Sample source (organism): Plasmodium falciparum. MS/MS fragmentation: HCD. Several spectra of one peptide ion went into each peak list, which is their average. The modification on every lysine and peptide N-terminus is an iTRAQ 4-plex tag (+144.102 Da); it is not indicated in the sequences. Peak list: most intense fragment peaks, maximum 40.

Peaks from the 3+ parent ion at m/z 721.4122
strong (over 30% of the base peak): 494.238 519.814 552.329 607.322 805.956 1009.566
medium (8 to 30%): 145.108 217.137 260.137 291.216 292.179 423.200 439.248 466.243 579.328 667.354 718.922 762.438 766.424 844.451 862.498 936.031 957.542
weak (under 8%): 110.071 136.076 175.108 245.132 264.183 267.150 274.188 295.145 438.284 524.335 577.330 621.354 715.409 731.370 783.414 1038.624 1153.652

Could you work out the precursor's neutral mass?
Take the m/z, subtract 1.00728, multiply what remains by 3, and you get 2161.215 Da.

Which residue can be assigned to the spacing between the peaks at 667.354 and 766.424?
The step is 99.070; valine (V) has residue mass 99.068 and matches it.

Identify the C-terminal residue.
K (lysine).

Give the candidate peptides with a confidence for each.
{"FFLSSGLIDKVDNFK": "99%"}

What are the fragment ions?
145.108: whole tag; 264.183: a1; 274.188: y1-NH3; 291.216: y1; 292.179: b1; 438.284: y2; 439.248: b2; 519.814: y6(2+); 524.335: a3; 552.329: b3; 577.330: y7(2+); 621.354: b4-H2O; 667.354: y4; 715.409: precursor-H2O(3+); 718.922: y10(2+); 762.438: y11(2+); 766.424: y5; 783.414: b6; 805.956: b12(2+); 862.498: y13(2+); 936.031: y14(2+); 1038.624: y6; 1153.652: y7

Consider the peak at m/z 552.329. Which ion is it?
The peak at m/z 552.329 is the ion b3, which here means the first 3 residues (FFL), charge 1+.